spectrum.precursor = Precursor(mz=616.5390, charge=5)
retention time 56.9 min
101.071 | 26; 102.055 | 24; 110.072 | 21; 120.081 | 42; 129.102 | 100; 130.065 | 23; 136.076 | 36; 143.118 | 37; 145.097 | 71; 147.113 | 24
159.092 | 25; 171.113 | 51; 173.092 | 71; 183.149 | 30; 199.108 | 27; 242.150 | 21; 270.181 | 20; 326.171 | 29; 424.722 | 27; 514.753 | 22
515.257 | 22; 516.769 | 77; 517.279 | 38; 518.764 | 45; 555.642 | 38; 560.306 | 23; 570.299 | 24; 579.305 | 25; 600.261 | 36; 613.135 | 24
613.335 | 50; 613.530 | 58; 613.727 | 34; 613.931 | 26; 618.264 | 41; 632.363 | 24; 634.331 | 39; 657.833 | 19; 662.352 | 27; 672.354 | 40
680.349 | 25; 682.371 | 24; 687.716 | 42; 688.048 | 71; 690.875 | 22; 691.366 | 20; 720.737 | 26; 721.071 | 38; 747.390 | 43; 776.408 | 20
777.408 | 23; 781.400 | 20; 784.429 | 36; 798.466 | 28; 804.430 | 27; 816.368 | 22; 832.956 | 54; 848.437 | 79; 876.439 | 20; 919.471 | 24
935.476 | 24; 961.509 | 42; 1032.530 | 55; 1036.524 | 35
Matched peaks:
101.071  Q immonium
102.055  E immonium
129.102  y1-H2O
147.113  y1
326.171  internal PID
424.722  y7++
570.299  b9++
613.135  precursor-NH3^5
613.335  precursor-NH3^5 isotope
632.363  y5
634.331  b10++
672.354  y12++
682.371  b11-NH3++
687.716  b17+++
688.048  b17+++ isotope
690.875  b11++
720.737  b18+++
721.071  b18+++ isotope
747.390  y6
784.429  y14-NH3++
804.430  b13++
848.437  y7
919.471  y8
Best match: KRIPINC[+57.0215]EQQINLKPIDVATDEIKDK, strong
Modifications: carbamidomethylation on C7; Chemical formula: C133H228N38O43S; Precursor mass error: +1.4 ppm; Share of listed intensity explained: 38%; Bond coverage: 11 of 25; Source protein: Dedicator of cytokinesis protein 11 (DOCK11, Q5JSL3); Position in protein: 1900-1925; Neutral mass: 3077.659 Da

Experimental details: The sample material stems from Homo sapiens. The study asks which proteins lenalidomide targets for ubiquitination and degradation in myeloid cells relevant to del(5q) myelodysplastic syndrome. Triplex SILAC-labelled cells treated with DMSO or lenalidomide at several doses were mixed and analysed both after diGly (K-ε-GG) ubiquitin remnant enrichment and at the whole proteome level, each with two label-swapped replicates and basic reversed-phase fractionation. Sample conditions: extract: whole proteome; method: triplex SILAC (light/medium/heavy), basic reversed-phase fractionation, Q Exactive; silac mix: light DMSO, medium lenalidomide 1 uM, heavy lenalidomide 10 uM; fraction: 07. The protease here was trypsin. The experiment used HCD for fragmentation.